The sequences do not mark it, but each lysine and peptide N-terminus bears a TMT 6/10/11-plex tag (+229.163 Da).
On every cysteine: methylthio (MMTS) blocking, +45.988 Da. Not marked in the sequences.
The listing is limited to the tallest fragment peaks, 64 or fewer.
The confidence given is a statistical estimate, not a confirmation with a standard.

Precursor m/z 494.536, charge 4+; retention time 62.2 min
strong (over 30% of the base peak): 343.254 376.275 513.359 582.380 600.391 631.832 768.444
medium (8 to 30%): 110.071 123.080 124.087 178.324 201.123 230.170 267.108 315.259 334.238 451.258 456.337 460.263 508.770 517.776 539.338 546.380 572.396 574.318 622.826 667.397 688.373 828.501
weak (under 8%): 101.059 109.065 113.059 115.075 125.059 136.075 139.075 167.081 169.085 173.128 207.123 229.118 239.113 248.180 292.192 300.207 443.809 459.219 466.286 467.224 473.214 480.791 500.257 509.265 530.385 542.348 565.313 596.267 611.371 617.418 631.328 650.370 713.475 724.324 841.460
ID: unidentified
Precursor neutral mass: 1974.115 Da

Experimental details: The analysed material came from Mus musculus. Experimental condition: strain: C57BL/6J; material: quadriceps muscle; extract: TiO2 phosphopeptide enrichment (acetyl-lysine flow-through); sex: female; mixed groups: young, aged, aged + Corylin, pooled reference. enzyme=trypsin. Spectra from Orbitrap Fusion Lumos.